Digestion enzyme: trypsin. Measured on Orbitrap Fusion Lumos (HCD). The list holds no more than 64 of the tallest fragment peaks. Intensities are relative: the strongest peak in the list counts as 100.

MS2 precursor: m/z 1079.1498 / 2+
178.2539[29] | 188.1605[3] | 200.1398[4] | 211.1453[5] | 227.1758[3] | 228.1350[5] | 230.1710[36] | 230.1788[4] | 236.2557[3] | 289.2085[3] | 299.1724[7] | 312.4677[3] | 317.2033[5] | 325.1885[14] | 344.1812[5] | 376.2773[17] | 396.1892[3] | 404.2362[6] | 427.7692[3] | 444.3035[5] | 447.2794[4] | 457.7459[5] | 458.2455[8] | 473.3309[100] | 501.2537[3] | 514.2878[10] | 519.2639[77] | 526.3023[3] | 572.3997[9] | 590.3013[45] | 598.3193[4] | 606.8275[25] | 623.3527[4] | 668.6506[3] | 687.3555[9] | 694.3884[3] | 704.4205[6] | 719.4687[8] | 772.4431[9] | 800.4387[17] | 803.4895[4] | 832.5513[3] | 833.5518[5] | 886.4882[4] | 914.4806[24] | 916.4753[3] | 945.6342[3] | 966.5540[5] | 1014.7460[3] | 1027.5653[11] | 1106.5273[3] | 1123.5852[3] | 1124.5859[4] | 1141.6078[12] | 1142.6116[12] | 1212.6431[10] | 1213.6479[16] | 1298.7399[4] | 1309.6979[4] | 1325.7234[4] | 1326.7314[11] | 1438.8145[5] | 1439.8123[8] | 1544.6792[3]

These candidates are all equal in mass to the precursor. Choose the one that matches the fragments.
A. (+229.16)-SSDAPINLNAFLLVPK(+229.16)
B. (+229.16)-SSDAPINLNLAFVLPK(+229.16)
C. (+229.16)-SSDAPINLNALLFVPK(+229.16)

Final answer: C, (+229.16)-SSDAPINLNALLFVPK(+229.16). A count of matched b and y ions gives 14 for A, 13 for B and 18 for C.

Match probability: 99%
Peak identities:
- y2, 473.3309
- b3, 519.2639
- b4, 590.3013
- intact tag, 230.1710
- b7, 914.4806
- b6, 800.4387
- y1, 376.2773
- internal-PIN, 325.1885
- b9 M+1, 1142.6116
- b9, 1141.6078
- b8, 1027.5653
- b10, 1212.6431
- b5, 687.3555
- y3, 572.3997
- a6, 772.4431
- y4, 719.4687
- internal-LNA, 299.1724
- b2, 404.2362
- internal-IN, 228.1350
- internal-PI, 211.1453
- b1, 317.2033
- b12, 1438.8145
- b9-NH3, 1124.5859
- internal-PINLNA, 623.3527
- a7, 886.4882
- internal-IN-CO, 200.1398
- b11, 1325.7234
- b3-H2O, 501.2537
- y5, 832.5513
- a1, 289.2085
- y6, 945.6342
- internal-LL, 227.1758